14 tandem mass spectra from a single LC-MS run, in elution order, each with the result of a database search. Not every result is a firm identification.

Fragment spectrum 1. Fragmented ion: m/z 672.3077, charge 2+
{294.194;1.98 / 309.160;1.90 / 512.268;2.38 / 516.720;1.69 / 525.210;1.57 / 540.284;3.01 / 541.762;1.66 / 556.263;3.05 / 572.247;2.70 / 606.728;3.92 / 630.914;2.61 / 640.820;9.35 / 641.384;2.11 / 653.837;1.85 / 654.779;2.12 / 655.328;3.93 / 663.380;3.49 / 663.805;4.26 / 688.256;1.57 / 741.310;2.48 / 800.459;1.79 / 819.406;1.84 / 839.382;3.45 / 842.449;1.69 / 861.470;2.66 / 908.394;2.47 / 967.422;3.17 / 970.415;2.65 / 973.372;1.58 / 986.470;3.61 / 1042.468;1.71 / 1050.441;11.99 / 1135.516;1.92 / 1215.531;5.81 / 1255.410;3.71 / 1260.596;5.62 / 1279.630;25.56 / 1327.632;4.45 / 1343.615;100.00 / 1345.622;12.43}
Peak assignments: 516.720 -> b9-18^2, 663.805 -> prec-17^2, 839.382 -> y7, 967.422 -> y8, 1050.441 -> b9, 1215.531 -> y10, 1343.615 -> prec
Candidate: KTM[Oxidation]QDSVEDFK - 0.55; none of these - 0.45

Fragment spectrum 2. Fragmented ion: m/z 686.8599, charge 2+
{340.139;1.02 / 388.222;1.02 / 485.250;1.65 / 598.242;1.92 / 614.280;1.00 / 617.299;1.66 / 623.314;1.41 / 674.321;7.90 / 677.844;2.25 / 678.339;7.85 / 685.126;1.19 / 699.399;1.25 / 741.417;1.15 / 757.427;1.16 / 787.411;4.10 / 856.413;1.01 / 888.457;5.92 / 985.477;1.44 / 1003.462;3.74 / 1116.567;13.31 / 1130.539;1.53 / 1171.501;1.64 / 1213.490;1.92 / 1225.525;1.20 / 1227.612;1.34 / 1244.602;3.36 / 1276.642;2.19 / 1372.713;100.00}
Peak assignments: 485.250 -> y4-18, 617.299 -> y5, 674.321 -> y6, 677.844 -> prec-18^2, 678.339 -> prec-17^2, 699.399 -> b6, 787.411 -> y7, 888.457 -> y8, 985.477 -> b9, 1003.462 -> y9, 1116.567 -> y10, 1227.612 -> y11-17, 1244.602 -> y11, 1372.713 -> prec
Candidate: KQLDTLGNDK[Formyl]GR - 0.90

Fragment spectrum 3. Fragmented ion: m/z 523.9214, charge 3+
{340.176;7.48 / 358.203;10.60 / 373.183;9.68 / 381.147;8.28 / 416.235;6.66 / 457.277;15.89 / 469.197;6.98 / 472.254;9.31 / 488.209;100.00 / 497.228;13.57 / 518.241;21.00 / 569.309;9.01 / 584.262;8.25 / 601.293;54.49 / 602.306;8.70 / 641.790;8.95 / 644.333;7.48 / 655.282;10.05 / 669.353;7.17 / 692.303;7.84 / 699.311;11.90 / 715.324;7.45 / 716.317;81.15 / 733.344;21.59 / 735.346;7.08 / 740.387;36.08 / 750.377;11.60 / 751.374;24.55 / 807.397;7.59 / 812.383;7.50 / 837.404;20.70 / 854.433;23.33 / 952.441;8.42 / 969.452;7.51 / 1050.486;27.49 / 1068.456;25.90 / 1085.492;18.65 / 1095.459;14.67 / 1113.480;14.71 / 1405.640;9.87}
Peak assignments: 358.203 -> y3, 373.183 -> b3, 457.277 -> y4, 488.209 -> b4, 518.241 -> prec-17^3, 584.262 -> b5-17, 601.293 -> b5, 655.282 -> b12-17^2, 669.353 -> y6, 716.317 -> b6, 740.387 -> y7, 837.404 -> y8-17, 854.433 -> y8, 952.441 -> y9-17, 969.452 -> y9, 1095.459 -> b10-18, 1113.480 -> b10, 1405.640 -> b13-18
Candidate: RSEDLDNAT[Dehydrated]EVNPK - 0.60; RSEDLDNATE[Dehydrated]VNPK - 0.30

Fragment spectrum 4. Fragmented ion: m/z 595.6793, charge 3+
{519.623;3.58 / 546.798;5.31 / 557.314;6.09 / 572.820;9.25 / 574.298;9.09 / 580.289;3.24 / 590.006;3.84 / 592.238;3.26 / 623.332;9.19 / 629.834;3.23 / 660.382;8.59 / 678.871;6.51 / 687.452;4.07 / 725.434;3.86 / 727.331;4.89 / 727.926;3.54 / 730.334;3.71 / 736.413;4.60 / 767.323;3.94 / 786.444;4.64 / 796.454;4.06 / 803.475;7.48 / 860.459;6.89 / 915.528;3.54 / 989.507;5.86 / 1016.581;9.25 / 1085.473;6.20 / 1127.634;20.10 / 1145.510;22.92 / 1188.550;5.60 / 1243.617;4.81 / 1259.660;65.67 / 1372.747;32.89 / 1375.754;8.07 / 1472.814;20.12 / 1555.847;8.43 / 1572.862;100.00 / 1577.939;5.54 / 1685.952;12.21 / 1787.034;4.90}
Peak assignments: 572.820 -> y9^2, 590.006 -> prec-17^3, 736.413 -> y12^2, 915.528 -> y7, 1016.581 -> y8, 1259.660 -> y10, 1372.747 -> y11, 1555.847 -> y13-17, 1572.862 -> y13, 1685.952 -> y14
Candidate: VLTVIN[Deamidated]QTQKENLRK - 0.95

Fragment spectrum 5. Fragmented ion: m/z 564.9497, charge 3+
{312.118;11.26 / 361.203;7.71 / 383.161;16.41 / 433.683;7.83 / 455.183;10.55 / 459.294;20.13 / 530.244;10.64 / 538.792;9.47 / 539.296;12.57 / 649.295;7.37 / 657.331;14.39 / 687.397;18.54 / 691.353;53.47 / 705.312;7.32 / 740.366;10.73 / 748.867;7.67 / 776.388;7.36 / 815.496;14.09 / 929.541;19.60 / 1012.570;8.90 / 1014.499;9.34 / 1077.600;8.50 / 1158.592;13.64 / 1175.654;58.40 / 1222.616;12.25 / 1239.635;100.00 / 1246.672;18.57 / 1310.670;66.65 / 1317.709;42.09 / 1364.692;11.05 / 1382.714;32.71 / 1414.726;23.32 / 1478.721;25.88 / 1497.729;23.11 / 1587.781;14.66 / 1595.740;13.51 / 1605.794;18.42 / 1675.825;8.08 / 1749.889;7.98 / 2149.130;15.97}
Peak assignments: 312.118 -> b3, 383.161 -> b4, 459.294 -> y4, 538.792 -> y9^2, 539.296 -> y9^2 isotope, 687.397 -> y6, 691.353 -> y12^2, 740.366 -> y13-17^2, 748.867 -> y13^2, 815.496 -> y7, 929.541 -> y8, 1012.570 -> y9-64, 1222.616 -> y10-17, 1239.635 -> y10, 1246.672 -> y11-64, 1310.670 -> y11, 1317.709 -> y12-64, 1364.692 -> y12-17, 1478.721 -> y13-18
Candidate: D[Dehydrated]VDAAYM[Oxidation]NKVELQAK - 0.80; DVD[Dehydrated]AAYM[Oxidation]NKVELQAK - 0.10

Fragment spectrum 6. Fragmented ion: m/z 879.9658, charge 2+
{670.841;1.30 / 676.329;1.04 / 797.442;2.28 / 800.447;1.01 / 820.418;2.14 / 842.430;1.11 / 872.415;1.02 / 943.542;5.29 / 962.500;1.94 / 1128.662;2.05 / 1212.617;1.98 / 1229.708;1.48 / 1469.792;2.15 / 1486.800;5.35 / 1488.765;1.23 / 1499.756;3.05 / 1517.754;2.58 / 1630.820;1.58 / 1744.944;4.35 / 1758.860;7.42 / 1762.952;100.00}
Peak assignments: -
Candidate: no peptide assigned

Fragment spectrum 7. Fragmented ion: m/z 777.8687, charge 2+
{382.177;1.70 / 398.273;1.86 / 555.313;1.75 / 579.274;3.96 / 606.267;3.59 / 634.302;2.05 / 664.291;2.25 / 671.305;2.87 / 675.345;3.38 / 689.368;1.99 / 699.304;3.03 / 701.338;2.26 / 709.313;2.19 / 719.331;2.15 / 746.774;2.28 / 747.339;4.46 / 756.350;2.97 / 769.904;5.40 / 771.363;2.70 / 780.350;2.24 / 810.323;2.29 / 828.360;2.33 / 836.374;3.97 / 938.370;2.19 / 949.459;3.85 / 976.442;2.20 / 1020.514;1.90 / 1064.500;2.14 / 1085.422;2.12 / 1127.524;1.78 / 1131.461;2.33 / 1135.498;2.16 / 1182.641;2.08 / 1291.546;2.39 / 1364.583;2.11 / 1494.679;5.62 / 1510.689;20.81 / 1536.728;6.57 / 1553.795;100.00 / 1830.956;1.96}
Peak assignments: 579.274 -> b5, 606.267 -> y5, 701.338 -> y6-18, 836.374 -> b7, 949.459 -> b8, 976.442 -> y8, 1064.500 -> b9
Candidate: IAQLEEQLDNETK and an aluminium ion in place of three protons (+23.958 Da), position not fixed by the fragments - 0.25; none of these - 0.75

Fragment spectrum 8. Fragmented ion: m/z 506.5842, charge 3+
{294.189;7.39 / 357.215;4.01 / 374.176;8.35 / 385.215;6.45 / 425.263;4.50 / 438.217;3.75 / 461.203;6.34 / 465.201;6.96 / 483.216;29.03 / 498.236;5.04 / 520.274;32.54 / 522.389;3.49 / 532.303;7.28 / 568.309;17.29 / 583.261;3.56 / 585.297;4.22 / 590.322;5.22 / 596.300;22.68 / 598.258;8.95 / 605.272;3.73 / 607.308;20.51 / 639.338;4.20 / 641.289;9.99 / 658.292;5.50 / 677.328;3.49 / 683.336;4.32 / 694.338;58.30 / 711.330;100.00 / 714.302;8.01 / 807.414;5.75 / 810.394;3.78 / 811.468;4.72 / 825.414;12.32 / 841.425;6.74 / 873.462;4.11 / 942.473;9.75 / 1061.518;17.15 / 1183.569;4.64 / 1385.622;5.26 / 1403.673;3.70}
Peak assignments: 461.203 -> internal SPEF, 465.201 -> b5-18, 483.216 -> b5, 520.274 -> y4, 568.309 -> a6, 596.300 -> b6, 607.308 -> y5, 677.328 -> b13-18^2, 683.336 -> a7, 694.338 -> y6, 711.330 -> b7, 807.414 -> y7
Candidate: [Glu->pyro-Glu]-EGAKDIDISSPEFK - 0.40; none of these - 0.60

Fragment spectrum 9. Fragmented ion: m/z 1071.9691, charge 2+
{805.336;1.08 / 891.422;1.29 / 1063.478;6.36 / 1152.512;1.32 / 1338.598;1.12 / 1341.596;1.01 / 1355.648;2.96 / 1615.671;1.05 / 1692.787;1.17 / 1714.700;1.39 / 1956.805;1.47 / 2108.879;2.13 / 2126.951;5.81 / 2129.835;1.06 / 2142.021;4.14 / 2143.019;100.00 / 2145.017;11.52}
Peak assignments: 805.336 -> b7, 1152.512 -> y10, 1338.598 -> y11, 1956.805 -> y16
Candidate: SVNEVM[Oxidation]EWM[Dioxidation]NNVMNAQAK - 0.20; SVNEVM[Oxidation]EWMNNVM[Dioxidation]NAQAK - 0.15; none of these - 0.65

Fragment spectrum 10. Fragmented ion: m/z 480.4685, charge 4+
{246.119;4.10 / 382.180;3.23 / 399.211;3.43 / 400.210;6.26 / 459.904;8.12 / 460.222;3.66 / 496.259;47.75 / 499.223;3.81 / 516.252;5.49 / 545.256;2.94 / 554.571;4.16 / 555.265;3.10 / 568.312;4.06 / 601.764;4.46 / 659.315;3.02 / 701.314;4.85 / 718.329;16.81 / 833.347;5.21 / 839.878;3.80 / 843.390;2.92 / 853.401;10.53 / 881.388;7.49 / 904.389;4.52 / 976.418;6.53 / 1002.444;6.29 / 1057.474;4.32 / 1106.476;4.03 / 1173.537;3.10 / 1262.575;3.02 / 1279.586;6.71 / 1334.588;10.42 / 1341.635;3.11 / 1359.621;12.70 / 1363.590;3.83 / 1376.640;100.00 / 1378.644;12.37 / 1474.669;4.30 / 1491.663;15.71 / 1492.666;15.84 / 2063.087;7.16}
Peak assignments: -
Candidate: no reliable match

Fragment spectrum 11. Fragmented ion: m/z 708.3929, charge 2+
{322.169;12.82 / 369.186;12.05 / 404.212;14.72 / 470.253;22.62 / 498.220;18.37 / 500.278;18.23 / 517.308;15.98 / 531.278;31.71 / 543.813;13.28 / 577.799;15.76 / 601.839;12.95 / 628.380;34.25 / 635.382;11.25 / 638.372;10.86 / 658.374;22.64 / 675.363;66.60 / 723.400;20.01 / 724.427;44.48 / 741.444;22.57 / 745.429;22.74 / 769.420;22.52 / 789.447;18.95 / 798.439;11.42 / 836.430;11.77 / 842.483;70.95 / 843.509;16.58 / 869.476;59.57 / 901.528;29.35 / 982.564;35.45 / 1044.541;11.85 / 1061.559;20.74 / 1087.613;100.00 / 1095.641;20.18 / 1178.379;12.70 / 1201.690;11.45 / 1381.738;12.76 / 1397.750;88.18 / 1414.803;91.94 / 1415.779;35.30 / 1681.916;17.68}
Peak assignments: 404.212 -> y4, 498.220 -> b5-17, 500.278 -> y5-17, 517.308 -> y5, 675.363 -> y7, 723.400 -> b7-18, 798.439 -> b8, 901.528 -> y9, 1087.613 -> y11, 1415.779 -> prec
Candidate: QSLGELIGTLN[Deamidated]AAK - 0.75; none of these - 0.25

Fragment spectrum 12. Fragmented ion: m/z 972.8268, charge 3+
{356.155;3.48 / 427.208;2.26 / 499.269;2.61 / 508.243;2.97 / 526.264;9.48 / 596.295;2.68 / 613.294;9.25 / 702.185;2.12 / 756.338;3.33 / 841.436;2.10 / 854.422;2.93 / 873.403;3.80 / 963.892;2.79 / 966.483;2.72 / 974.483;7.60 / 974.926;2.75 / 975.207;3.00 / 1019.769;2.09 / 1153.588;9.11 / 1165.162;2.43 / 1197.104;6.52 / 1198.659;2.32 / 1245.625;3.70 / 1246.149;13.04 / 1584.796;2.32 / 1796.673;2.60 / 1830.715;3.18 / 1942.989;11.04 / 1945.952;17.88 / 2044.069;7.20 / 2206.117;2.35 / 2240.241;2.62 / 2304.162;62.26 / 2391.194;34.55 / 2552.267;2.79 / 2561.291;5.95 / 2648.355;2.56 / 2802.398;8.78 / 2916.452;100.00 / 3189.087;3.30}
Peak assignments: 356.155 -> b5, 508.243 -> b7-18, 526.264 -> b7, 613.294 -> b8, 873.403 -> b10, 966.483 -> prec-17^3, 2391.194 -> b25-18
Candidate: GGPGSAVSPYPTFNPSSDVAALHKAIM[Oxidation]VK at M+2 - 0.35; GGPGSAVSPYPTFN[Deamidated]PSSDVAALHKAIM[Oxidation]VK at M+1 - 0.20; none of these - 0.45

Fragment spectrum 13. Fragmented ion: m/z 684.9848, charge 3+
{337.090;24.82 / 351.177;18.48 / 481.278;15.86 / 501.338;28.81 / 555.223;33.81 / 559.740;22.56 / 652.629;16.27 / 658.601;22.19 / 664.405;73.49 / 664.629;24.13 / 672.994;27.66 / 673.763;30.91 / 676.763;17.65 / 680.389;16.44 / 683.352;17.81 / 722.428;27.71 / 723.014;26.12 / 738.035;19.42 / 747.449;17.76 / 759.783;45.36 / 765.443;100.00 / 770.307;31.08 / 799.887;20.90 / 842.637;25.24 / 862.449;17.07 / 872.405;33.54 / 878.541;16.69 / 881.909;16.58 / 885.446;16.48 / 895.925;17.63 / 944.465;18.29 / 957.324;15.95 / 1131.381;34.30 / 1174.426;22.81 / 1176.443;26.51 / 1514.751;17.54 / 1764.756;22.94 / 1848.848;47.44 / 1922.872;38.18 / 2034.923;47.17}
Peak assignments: 501.338 -> y4, 664.405 -> y5, 747.449 -> y6-18, 765.443 -> y6, 878.541 -> y7, 1848.848 -> y15
Candidate: GFFDPNTEENLTYLQLK plus an aluminium ion in place of three protons (+23.958 Da), site not determined - 0.40; none of these - 0.60

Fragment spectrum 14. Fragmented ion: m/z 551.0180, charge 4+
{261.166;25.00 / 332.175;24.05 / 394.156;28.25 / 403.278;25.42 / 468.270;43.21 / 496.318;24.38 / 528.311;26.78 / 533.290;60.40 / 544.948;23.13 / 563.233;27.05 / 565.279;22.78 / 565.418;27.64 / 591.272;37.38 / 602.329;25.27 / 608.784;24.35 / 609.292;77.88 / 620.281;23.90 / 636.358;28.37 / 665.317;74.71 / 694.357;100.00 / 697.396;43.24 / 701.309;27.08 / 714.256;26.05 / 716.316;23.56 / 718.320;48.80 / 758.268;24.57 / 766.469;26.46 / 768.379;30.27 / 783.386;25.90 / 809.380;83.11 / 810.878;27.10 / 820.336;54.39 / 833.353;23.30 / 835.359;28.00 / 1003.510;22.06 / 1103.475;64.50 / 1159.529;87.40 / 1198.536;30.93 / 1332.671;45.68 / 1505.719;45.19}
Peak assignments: 468.270 -> y4, 665.317 -> b5, 694.357 -> y6, 833.353 -> y7, 1159.529 -> y11
Candidate: FLEFQYLTGGLVDPEVHGR and an aluminium ion in place of three protons (+23.958 Da), position not fixed by the fragments - 0.40; none of these - 0.60

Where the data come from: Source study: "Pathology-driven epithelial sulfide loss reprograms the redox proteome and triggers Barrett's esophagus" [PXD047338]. Taxonomy: Homo sapiens. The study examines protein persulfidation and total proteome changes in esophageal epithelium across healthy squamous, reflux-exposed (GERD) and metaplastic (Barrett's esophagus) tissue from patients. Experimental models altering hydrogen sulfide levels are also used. Biopsies lysed in HEN buffer with NBF-Cl; persulfidated proteins enriched (dimedone-based switch) or total proteome after methanol/chloroform precipitation; trypsin digestion, HLB desalting; nanoLC C18 gradient, timsTOF Pro 2 PASEF DDA; PEAKS Online. The sample: material: esophageal biopsy. The protease used was trypsin. Spectra were acquired on timsTOF Pro 2.